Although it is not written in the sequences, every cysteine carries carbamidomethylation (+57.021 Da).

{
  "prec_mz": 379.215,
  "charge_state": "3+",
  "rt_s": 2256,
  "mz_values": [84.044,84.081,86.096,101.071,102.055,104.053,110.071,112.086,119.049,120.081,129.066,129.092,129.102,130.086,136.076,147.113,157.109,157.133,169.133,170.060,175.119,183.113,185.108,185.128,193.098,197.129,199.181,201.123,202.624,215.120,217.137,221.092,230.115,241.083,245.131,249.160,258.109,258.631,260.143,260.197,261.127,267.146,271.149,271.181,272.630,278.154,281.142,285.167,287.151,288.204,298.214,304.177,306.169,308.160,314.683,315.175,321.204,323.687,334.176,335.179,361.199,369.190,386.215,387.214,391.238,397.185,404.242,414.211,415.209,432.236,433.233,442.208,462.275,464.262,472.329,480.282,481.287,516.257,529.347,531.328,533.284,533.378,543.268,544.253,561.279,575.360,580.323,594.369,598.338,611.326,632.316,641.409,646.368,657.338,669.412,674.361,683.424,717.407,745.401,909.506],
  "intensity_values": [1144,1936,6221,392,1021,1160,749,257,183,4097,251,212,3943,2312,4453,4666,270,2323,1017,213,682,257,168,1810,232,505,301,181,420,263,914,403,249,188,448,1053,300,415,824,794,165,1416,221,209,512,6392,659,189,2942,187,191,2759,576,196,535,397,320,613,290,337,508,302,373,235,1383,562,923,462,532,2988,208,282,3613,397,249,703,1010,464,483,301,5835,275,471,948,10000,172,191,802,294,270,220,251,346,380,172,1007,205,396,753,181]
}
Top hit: FRQEIAIMK
Conf.: confident, 99%
Mods: none
Molecular formula: C51H86N14O13S
Bond coverage: 7 of 8
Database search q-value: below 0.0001
Source protein: Calcium-dependent protein kinase 1 (CDPK2A, S8F5F3)
Residues: 318-326
Taxon: Toxoplasma gondii
Neutral mass: 1134.623 Da
Stretches of unproven order: F1-R2
Labelled peaks: 84.044 immonium E-H2O; 84.081 immonium K-NH3; 86.096 immonium L/I; 101.071 immonium Q; 102.055 immonium E; 104.053 immonium M; 112.086 immonium R-NH3; 120.081 immonium F; 129.102 y1-H2O+; 130.086 y1-NH3+; 147.113 y1+; 157.133 IA-CO internal; 185.128 IA internal; 217.137 IM-CO internal; 230.115 QE-CO internal; 245.131 IM internal; 258.109 QE internal; 260.143 y2-H2O+; 261.127 y2-NH3+; 272.630 b4-NH3++; 278.154 y2+; 281.142 b4++; 285.167 RQ internal; 287.151 b2-NH3+; 298.214 IAI internal; 304.177 b2+; 391.238 y3+; 404.242 a3+; 414.211 RQE internal; 415.209 b3-NH3+; 432.236 b3+; 462.275 y4+; 533.284 a4+; 543.268 b4-H2O+; 544.253 b4-NH3+; 561.279 b4+; 575.360 y5+; 646.368 a5+; 657.338 b5-NH3+; 674.361 b5+; 717.407 a6+; 745.401 b6+

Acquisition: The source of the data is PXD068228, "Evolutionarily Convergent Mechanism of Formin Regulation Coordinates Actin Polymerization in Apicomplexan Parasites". Biological source: Toxoplasma gondii ME49. Recorded for this sample: strain: ME49; extract: in-gel tryptic digest. Proteolytic enzyme: trypsin. Run on Orbitrap Eclipse.